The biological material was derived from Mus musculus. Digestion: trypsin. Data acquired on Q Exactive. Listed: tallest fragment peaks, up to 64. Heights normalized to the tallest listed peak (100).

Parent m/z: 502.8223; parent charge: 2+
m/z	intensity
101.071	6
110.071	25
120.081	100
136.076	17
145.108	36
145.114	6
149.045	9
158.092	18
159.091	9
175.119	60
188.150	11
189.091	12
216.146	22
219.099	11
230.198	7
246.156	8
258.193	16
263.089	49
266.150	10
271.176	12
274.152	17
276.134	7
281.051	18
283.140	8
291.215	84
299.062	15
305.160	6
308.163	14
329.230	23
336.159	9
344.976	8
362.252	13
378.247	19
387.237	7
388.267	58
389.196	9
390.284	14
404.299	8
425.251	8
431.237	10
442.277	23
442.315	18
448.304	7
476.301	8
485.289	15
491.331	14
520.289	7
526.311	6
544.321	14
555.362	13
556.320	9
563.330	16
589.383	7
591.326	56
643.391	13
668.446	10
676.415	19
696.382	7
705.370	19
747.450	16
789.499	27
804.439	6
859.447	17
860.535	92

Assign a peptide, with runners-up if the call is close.
[iTRAQ4plex]-ALLFQLR
Reliability: 95%

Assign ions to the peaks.
101.07	immonium Q
120.08	immonium F
145.11	tag ion
158.09	y1-17
175.12	y1
188.15	a1
216.15	b1
271.18	y2-17
329.23	b2
442.32	b3
563.33	y4
589.38	b4
676.42	y5
789.50	y6

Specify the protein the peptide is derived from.
AP-5 complex subunit mu-1 (Ap5m1, Q8BJ63), residues 54 to 60.

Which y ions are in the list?
y1, y4, y5 and y6.

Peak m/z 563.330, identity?
Ion: y4. m/z: 563.330. Corresponds to the last 4 residues (FQLR), charge 1+.

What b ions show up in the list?
b1, b2, b3 and b4.